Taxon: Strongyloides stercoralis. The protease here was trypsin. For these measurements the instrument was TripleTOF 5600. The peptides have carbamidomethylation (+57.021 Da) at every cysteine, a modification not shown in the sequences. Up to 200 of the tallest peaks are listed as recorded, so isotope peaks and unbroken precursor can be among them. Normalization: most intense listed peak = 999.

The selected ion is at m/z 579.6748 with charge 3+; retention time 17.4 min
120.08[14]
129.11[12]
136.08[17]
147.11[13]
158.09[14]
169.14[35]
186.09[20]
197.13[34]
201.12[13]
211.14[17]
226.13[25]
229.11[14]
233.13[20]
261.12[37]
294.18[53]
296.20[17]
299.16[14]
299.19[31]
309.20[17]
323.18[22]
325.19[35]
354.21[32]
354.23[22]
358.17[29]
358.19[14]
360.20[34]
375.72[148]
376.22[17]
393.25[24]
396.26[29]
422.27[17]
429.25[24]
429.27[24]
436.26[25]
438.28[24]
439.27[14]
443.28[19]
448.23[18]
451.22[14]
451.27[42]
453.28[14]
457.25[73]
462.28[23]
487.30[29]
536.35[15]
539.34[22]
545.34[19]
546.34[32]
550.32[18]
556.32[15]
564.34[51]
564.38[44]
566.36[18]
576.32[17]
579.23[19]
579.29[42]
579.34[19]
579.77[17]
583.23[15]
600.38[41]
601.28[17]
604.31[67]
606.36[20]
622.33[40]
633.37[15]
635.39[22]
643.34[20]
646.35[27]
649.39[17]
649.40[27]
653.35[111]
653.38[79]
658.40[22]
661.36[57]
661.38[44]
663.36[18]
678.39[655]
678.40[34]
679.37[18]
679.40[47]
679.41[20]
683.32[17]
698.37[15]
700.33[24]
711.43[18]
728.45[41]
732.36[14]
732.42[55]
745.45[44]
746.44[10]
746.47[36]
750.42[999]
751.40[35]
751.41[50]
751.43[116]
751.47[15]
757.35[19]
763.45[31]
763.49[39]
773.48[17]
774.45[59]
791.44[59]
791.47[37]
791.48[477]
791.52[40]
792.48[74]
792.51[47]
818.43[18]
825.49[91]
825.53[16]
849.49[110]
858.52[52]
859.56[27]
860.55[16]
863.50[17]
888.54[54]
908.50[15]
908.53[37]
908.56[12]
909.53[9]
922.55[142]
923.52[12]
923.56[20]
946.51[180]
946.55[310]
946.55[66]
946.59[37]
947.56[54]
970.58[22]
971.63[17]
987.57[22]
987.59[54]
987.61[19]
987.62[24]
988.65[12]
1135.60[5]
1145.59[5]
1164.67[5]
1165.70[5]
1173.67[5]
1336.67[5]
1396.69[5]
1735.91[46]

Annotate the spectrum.
y1 at 147.11; y2 at 294.18; y3 at 393.25; y4 at 556.32; y5 at 653.38; y6 at 750.42; y6(2+) at 375.72; y7 at 849.49; y8 at 946.55; y10 at 1173.67; b4 at 354.21; b5 at 451.27; b6 at 564.34; b7 at 678.39; b8 at 791.48; b9 at 888.54; b10 at 987.61; b6-18 at 546.34; b7-17 at 661.36; b8-18 at 773.48; b8-17 at 774.45; b9-17(2+) at 436.26; b10-17 at 970.58; b12-17 at 1164.67; internal PLN at 325.19; internal VPPY at 457.25; imm F at 120.08; imm Y at 136.08; y6(2+) isotope at 376.22; b7 isotope at 679.40; y6 isotope at 751.43; b8 isotope at 792.48

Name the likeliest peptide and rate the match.
KGPAPLNLPVPPYVFK (prob. 0.99)

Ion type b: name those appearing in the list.
b4, b5, b6, b7, b8, b9 and b10.

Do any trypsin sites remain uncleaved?
The sequence shows 1: after K1.

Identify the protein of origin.
Tetratricopeptide repeat protein (A0AAF5CVU3), residues 466 to 481 (other genes whose proteins hold it: 2).